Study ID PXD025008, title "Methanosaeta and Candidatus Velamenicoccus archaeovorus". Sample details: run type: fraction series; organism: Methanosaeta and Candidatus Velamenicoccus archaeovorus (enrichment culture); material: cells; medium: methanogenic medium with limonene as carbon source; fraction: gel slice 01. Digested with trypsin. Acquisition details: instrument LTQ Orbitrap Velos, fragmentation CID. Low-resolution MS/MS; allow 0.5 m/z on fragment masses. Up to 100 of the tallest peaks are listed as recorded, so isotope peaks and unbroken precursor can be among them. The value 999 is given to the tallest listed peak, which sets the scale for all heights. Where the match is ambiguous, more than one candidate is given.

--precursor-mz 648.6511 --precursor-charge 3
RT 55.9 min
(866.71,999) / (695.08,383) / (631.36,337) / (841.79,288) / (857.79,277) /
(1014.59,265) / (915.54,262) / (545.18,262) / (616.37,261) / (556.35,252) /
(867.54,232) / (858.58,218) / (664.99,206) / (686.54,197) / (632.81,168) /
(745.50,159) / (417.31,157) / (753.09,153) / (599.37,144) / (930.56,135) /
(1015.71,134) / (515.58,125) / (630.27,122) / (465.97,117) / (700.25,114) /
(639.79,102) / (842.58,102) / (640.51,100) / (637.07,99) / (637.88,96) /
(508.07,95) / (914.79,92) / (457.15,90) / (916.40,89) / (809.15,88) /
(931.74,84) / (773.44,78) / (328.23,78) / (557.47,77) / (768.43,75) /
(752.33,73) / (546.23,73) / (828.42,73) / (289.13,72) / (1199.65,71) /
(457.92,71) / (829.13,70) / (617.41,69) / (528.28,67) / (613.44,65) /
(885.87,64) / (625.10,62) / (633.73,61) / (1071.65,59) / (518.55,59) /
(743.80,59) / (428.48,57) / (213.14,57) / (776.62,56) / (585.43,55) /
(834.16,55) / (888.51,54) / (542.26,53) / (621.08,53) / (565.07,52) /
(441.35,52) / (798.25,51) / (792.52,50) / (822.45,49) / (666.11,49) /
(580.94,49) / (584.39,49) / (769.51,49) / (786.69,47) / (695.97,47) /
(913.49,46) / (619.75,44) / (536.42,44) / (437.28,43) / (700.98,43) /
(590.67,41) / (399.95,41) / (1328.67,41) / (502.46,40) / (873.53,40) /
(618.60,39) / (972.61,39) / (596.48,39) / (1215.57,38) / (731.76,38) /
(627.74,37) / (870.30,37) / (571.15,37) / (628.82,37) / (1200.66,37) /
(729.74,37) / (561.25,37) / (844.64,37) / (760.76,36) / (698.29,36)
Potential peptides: {"VIDLDPDFVGQEAQQNR": "high, 99%"}
Modified residues: none
Elemental formula: C83H130N24O30
Intensity explained: 47%
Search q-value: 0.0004
Residues whose order the peaks leave open: V1-I2, P6-D7, Q15-R17
Annotated peaks: 866.71: y15^2, 695.08: y12^2, 1014.59: b9, 915.54: b8, 616.37: y5, 556.35: b5, 664.99: b12^2, 745.50: y6, 417.31: y3, 599.37: y5-NH3, 930.56: y8, 1015.71: b9+i, 515.58: y9^2, 465.97: y8^2, 700.25: b13^2, 508.07: b9^2, 916.40: b8+i, 809.15: y14^2, 931.74: y8+i, 328.23: b3, 557.47: b5+i, 768.43: b7, 1199.65: b11, 617.41: y5+i, 1071.65: b10, 213.14: b2, 441.35: b4, 769.51: b7+i, 536.42: b10^2, 1328.67: b12, 873.53: y7, 1200.66: b11+i